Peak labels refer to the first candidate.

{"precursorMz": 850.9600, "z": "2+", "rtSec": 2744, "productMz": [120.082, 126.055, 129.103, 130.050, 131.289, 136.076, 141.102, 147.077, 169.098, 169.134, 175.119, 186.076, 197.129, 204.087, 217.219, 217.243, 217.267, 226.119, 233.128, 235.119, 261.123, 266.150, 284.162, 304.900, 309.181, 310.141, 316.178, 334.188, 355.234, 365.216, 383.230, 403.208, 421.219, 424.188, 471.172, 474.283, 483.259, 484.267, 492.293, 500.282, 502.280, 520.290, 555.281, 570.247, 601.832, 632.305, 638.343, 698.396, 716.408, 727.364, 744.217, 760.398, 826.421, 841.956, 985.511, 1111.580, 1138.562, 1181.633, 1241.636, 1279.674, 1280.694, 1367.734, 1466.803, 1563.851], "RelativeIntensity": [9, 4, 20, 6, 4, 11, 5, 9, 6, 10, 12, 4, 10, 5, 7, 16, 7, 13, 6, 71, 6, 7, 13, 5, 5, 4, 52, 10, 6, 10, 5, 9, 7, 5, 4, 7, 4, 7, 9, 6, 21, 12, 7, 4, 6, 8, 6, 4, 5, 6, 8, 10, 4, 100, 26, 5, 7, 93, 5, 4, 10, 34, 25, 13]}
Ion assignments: 136.076 [Imm-Y] | 169.134 [int. PV-CO] | 175.119 [y(1)] | 197.129 [int. PV] | 226.119 [int. PQ] | 233.128 [int. PY-CO] | 235.119 [b(2)] | 261.123 [int. PY] | 266.150 [int. PVS-H2O] | 284.162 [int. PVS] | 316.178 [b(3)-H2O] | 334.188 [b(3)] | 383.230 [int. PVSV] | 403.208 [b(4)-H2O] | 421.219 [b(4)] | 483.259 [y(4)-NH3] | 492.293 [a(5)] | 500.282 [y(4)] | 502.280 [b(5)-H2O] | 520.290 [b(5)] | 698.396 [b(7)-H2O] | 716.408 [b(7)] | 760.398 [y(6)] | 841.956 [parent-H2O 2+] | 985.511 [y(8)] | 1181.633 [y(10)] | 1280.694 [y(11)] | 1367.734 [y(12)] | 1466.803 [y(13)] | 1563.851 [y(14)]
Interpretation: HPVSVPVPQPYPVER - confident
Formula: C79H121N21O21
Monoisotopic mass: 1699.9046 Da
Precursor error: +0.5 ppm
Protein's organism: Hermetia illucens
Precursor neutral mass: 1699.905 Da

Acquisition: Sample origin: Hermetia illucens. The study looks for antimicrobial peptides that black soldier fly larvae make when challenged with the sulfate-reducing bacterium Desulfovibrio vulgaris. Fifth-instar larvae injected with D. vulgaris were compared with untreated control larvae by peptidomics, and upregulated peptides were screened as antimicrobial candidates. The sample: material: whole larvae; time: fifth-instar larvae, 24 h after challenge; treatment: untreated control; extract: 8 M urea lysate, ultrafiltration filtrate (peptides). Proteolytic digestion was not part of the sample preparation. Mass spectrometer: Q Exactive HF-X. Fragmentation method: HCD.